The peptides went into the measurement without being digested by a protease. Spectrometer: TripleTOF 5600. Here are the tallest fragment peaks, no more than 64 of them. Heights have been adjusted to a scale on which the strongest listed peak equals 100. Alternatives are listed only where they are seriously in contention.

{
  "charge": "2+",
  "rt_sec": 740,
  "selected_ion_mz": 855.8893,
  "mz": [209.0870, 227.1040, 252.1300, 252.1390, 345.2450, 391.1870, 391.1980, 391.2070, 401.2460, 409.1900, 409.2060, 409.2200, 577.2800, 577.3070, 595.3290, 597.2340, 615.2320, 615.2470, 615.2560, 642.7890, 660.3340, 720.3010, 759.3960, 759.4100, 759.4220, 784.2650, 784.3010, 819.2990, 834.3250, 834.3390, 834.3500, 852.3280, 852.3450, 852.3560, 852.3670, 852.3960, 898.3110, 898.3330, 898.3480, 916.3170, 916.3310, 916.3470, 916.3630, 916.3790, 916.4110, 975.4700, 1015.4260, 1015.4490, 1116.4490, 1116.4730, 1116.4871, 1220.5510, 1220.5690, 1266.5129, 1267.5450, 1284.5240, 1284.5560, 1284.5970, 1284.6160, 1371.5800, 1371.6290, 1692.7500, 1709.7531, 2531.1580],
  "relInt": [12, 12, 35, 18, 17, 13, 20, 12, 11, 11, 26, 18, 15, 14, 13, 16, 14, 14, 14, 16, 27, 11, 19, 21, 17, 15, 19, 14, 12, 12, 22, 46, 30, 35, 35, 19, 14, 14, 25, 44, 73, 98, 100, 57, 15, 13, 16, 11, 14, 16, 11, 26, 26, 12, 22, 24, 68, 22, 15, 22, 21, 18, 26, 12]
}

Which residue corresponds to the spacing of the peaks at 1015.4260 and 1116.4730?
They sit 101.0470 apart, and that matches threonine (T) (residue mass 101.0477).

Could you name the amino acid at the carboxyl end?
Asparagine, symbol N.

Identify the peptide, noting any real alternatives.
{"EPLSPATVPGM[+15.9949]HTEDN": "near certain"}

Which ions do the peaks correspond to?
615.2320 = y5, 819.2990 = y7, 916.3470 = y8, 1015.4260 = y9, 1116.4730 = y10, 1284.5560 = y12, 642.7890 = y12^2+, 1371.5800 = y13, 227.1040 = b2, 597.2340 = y5-18, 852.3560 = y8-64, 898.3330 = y8-18, 1220.5690 = y12-64, 1267.5450 = y12-17, 409.2060 = b4-18, 577.3070 = b6-18

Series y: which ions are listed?
y5, y7, y8, y9, y10, y12 and y13.

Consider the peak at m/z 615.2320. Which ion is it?
The peak at m/z 615.2320 belongs to y5, i.e. the last 5 residues (HTEDN), charge 1+.

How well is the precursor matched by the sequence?
The deviation from the calculated m/z of 855.8856 is +4.3 ppm.